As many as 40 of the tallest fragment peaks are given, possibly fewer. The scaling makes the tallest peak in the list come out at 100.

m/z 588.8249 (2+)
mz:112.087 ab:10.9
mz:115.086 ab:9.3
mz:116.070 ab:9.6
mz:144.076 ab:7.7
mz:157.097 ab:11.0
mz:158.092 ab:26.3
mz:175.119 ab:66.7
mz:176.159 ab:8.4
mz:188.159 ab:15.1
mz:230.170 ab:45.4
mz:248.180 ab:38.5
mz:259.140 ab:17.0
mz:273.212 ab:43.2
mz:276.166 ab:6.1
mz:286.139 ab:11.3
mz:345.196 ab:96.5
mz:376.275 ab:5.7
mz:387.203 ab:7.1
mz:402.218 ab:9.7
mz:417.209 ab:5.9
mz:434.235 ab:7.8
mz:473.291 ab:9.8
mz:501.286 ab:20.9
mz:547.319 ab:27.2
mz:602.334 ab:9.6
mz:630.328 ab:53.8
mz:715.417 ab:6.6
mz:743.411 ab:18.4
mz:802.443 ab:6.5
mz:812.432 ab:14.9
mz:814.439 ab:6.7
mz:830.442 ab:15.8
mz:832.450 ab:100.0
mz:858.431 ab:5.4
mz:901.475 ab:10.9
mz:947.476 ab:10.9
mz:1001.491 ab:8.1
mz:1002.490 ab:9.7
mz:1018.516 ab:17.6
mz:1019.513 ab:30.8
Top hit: (tmt)-N(deam)GVELSATR - 0.99
Modifications: a TMT 6/10/11-plex tag on the N-terminus and deamidation on N1; Elemental formula: C46[13C]4H86N13[15N]O18; Mass error: +0.3 ppm; Matched intensity: 72%; Protein match: Neuroplastin (NPTN, Q9Y639); Taxon: Homo sapiens; Precursor neutral mass: 1175.635 Da
Annotated peaks:
ion	m/z
y8	832.450
b1	345.196
y1	175.119
b4	630.328
whole tag	230.170
y5	547.319
y1-NH3	158.092
b3	501.286
b5	743.411
y2-NH3	259.140
b6	830.442
b6-H2O	812.432
int GVE	286.139
int GV	157.097
R-NH3 immonium	112.087
b7	901.475
a3	473.291
b2	402.218
a4	602.334
y4	434.235
y8-H2O	814.439
a5	715.417
y2	276.166
y4-NH3	417.209

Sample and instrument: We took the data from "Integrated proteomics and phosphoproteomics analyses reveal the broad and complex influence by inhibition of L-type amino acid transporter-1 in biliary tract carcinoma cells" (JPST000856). The sample under study is from Homo sapiens. The proteins had been digested by trypsin. The data come from Q Exactive.